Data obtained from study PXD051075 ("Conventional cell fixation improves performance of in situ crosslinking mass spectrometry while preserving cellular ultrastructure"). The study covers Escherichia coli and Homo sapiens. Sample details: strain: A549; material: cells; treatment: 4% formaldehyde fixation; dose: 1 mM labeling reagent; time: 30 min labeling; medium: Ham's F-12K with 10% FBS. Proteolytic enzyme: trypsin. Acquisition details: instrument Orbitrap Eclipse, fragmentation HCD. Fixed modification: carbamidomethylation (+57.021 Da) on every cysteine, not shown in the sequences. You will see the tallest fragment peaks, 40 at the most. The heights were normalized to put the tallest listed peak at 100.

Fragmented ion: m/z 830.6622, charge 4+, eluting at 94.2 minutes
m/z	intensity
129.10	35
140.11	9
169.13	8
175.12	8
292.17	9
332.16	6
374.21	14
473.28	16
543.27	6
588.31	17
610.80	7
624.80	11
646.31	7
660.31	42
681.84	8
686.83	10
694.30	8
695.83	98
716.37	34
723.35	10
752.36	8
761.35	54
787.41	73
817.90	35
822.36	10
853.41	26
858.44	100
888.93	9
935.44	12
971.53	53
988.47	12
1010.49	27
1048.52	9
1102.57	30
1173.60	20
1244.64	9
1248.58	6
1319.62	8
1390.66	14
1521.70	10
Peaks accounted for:
129.10: y1-H2O+
292.17: b2+
694.30: y5+
822.36: y6+
935.44: y7+
1048.52: y8+
Putative IDs:
- YKPVTNQVECHPYLTQEK[Propionyl]LIQYCHSK (0.25)
Precursor neutral mass: 3318.620 Da